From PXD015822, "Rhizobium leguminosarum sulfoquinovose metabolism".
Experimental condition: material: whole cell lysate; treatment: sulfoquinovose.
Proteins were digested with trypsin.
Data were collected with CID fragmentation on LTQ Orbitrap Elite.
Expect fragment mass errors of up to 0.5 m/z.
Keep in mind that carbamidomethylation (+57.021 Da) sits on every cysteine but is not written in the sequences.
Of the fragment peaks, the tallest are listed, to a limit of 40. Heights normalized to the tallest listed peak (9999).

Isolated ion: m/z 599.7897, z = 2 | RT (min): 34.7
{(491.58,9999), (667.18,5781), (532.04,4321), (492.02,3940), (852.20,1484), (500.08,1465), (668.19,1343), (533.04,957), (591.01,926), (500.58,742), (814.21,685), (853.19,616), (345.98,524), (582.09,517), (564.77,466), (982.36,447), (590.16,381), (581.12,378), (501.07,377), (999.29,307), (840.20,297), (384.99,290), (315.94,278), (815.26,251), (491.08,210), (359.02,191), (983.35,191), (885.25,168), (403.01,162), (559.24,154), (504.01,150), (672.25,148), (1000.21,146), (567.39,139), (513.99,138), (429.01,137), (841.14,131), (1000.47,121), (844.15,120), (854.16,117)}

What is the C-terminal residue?
Lysine, i.e. K.

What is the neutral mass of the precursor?
With 1.00728 as the proton mass, (m/z − 1.00728) × 2 = 1197.565 Da.

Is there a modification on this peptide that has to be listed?
No, there is none to report.

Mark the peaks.
359.02 y_3 +PDK, 667.18 y_6 +PPN, 814.21 y_7 +F, 982.36 y_9 +PA, 491.58 y_9++, 384.99 b_4, 532.04 b_5 +F, 840.20 b_8 +PPN, 533.04 b_5 M+1, 668.19 y_6 M+1, 815.26 y_7 M+1, 841.14 b_8 M+1, 983.35 y_9 M+1

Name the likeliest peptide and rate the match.
TDPAFPPNPDK (firm)